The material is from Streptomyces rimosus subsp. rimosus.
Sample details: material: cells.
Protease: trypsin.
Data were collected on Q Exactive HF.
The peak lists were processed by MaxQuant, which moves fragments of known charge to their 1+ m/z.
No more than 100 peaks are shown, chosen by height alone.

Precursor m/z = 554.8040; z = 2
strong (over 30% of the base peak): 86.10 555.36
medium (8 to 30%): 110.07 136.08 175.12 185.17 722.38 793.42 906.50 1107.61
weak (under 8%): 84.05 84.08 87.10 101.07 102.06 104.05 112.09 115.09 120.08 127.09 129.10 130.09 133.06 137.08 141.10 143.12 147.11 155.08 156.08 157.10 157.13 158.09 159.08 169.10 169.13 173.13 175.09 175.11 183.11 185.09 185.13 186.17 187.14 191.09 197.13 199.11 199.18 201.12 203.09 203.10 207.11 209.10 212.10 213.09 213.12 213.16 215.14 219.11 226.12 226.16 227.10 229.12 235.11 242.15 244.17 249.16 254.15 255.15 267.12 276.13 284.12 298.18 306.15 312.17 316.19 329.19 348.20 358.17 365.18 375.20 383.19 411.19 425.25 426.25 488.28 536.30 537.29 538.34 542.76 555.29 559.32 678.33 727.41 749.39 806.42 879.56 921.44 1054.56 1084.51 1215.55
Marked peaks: y1 (175.12), y3 (375.20), y4 (488.28), y5 (559.32), y6 (722.38), y7 (793.42), y8 (906.50), b2 (203.10), b3 (316.19), y1-17 (158.09), y3-17 (358.17), b2-18 (185.09), b3-18 (298.18), a2 (175.11), int. IA-28 (157.13), int. IA (185.13), int. TI-28 (187.14), int. TI-18 (197.13), int. AY-28 (207.11), int. TI (215.14), int. AY (235.11), int. AYA (306.15), immonium E-18 (84.05), immonium L/I (86.10), immonium E (102.06), immonium R-17 (112.09), immonium Y (136.08), immonium L/I M+1 (87.10), immonium Y M+1 (137.08)
Proposed peptide: TTIAYALAER
Reliability: 99%
Chemical formula: C49H81N13O16
Intensity explained: 41%
Bonds covered: 7 of 9
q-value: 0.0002
Organism: Streptomyces rimosus
Residues whose order the peaks leave open: A8-E9